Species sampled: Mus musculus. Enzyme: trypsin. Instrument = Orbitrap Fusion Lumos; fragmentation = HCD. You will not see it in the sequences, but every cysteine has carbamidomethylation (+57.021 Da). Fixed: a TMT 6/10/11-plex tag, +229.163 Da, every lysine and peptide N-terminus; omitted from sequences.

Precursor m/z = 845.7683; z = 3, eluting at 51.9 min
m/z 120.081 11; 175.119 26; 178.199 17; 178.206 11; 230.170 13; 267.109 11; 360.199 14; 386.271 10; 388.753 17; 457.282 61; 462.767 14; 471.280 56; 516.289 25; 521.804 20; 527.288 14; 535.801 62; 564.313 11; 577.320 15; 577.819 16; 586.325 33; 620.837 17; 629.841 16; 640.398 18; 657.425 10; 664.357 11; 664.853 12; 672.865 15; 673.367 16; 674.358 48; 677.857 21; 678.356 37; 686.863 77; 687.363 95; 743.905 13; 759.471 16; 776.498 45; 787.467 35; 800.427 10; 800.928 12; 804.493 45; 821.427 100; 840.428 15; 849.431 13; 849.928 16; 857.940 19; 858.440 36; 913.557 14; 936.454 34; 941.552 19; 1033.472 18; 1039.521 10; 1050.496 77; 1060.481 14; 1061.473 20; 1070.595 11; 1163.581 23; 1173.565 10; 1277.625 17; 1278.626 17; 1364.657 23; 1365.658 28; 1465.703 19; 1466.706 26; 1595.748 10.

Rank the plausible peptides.
RLTGFHETSNINDFSAGVANR (prob. 99%)

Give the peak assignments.
y1 at 175.119; y3 at 360.199; y5 at 516.289; y7 at 674.358; y8 at 821.427; y9 at 936.454; y10 at 1050.496; y11 at 1163.581; y12 at 1277.625; y13 at 1364.657; y14 at 1465.703; b1 at 386.271; b4 at 657.425; b5 at 804.493; b6 at 941.552; b6^2 at 471.280; b7 at 1070.595; b7^2 at 535.801; b8^2 at 586.325; b9^2 at 629.841; b10^2 at 686.863; b12^2 at 800.427; b13^2 at 857.940; y10-NH3 at 1033.472; b4-NH3 at 640.398; b5-NH3 at 787.467; b6-NH3^2 at 462.767; b7-NH3^2 at 527.288; b8-H2O^2 at 577.320; b9-H2O^2 at 620.837; b10-H2O^2 at 677.857; b10-NH3^2 at 678.356; b13-NH3^2 at 849.431; a5 at 776.498; a6 at 913.557; internal HE at 267.109; imm(F) at 120.081; tag ion at 230.170; b8-H2O^2 13C at 577.819; b10^2 13C at 687.363; b12^2 13C at 800.928; b13-NH3^2 13C at 849.928; b13^2 13C at 858.440; y12 13C at 1278.626; y13 13C at 1365.658; y14 13C at 1466.706

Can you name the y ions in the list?
y1, y3, y5, y7, y8, y9, y10, y11, y12, y13 and y14.

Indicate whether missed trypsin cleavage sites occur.
Cleavage was missed after R1, for a total of 1.